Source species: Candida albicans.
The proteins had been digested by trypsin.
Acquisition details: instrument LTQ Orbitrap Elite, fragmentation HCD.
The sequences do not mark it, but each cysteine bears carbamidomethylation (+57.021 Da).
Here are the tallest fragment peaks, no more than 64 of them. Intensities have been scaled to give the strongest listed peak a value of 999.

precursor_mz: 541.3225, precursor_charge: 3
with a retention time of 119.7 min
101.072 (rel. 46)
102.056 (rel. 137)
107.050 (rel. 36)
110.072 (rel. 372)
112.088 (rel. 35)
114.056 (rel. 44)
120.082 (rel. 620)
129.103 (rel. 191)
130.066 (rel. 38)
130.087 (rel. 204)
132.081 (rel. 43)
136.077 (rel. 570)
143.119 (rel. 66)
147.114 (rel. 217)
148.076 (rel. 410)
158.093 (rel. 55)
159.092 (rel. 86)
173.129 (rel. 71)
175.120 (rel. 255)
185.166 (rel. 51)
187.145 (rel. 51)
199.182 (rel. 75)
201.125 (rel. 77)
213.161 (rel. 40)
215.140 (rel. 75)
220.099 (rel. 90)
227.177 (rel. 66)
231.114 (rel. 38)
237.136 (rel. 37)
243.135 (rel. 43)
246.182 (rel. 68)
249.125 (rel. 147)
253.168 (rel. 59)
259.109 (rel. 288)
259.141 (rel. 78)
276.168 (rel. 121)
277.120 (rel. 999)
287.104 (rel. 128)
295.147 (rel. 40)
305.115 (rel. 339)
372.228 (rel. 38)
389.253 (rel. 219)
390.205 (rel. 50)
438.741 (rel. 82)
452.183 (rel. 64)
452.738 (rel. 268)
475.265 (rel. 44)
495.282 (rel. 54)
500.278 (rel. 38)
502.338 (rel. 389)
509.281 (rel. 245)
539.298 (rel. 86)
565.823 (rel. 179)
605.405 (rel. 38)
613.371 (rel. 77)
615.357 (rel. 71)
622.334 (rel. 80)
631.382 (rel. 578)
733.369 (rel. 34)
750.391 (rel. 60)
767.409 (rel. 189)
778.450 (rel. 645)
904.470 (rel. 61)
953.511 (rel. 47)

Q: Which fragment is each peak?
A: y1 = 147.114 | y2 = 246.182 | y5 = 605.405 | b5 = 539.298 | b7 = 767.409 | b8 = 904.470 | b8++ = 452.738 | b9++ = 509.281 | b10++ = 565.823 | b11++ = 615.357 | y1-H2O = 129.103 | y1-NH3 = 130.087 | b2-NH3 = 253.168 | b3-H2O++ = 175.120 | b9-H2O++ = 500.278 | H immonium = 110.072 | R-NH3 immonium = 112.088 | F immonium = 120.082

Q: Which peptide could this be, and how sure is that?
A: {"IRPGDLDHLLVFVK": "99%"}

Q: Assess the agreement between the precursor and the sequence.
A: Compared with the calculated m/z (541.3190), the error amounts to +6.5 ppm.

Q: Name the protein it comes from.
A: Ist2p (IST2, A0A1D8PE41), residues 50 to 63.

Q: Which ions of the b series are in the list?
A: b5, b7, b8, b9, b10 and b11.

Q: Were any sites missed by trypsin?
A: Missed cleavages: none.